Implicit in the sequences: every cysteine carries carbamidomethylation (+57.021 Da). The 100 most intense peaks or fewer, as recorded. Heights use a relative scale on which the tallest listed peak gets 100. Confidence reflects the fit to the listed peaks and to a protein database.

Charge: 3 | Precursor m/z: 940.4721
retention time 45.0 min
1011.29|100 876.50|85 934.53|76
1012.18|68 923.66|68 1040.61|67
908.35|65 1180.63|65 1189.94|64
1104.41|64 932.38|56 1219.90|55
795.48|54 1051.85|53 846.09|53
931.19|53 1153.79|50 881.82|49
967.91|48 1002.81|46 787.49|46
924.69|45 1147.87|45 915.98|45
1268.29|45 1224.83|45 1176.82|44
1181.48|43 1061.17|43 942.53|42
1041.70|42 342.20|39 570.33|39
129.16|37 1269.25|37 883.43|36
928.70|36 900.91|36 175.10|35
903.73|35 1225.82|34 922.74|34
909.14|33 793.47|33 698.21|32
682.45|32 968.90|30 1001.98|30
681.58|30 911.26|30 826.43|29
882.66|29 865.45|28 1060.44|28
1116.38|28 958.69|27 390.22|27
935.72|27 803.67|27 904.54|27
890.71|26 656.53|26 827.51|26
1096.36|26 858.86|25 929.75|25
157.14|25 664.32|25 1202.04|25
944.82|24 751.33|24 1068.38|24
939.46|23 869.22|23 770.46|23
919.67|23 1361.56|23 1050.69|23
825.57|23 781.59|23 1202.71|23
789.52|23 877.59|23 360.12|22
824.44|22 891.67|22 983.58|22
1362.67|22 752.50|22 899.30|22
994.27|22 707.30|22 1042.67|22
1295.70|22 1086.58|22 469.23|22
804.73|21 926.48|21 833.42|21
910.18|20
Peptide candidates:
  VGAGPSGSSVSGAAAGSGTHALGTSPQPLAGGR	very strong, 99%
PTMs: none
Molecular formula: C116H191N39O43
Precursor mass error: -0.5 ppm
Bonds covered: 20 of 32
Measured neutral mass: 2818.394 Da
Stretches of unproven order: V1-G2, A3-G4, G12-A13, A14-T19, T24-S25, P28-L29, A30-G32
Interpreted peaks: 129.16 -> a2, 157.14 -> b2, 175.10 -> y1, 342.20 -> y4-H2O, 360.12 -> y4, 469.23 -> b6, 570.33 -> y6, 698.21 -> y7, 789.52 -> b20-H2O(2+), 795.48 -> y8, 846.09 -> y29(3+), 865.45 -> y9-NH3, 890.71 -> b22(2+), 903.73 -> y20(2+), 934.53 -> p-H2O(3+), 958.69 -> y22-H2O(2+), 967.91 -> y22(2+), 983.58 -> y10, 1011.29 -> y23(2+), 1040.61 -> y11, 1041.70 -> y11 13C, 1060.44 -> y24(2+), 1104.41 -> y25(2+), 1147.87 -> y26(2+), 1153.79 -> y12, 1219.90 -> y28(2+), 1224.83 -> y13, 1225.82 -> y13 13C, 1268.29 -> y29(2+), 1361.56 -> y14, 1362.67 -> y14 13C

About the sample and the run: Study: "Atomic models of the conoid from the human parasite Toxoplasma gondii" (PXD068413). The sample derives from Toxoplasma gondii. Enzymatic digestion was performed using trypsin. Spectra from Orbitrap Eclipse. Low-resolution MS/MS; allow 0.5 m/z on fragment masses.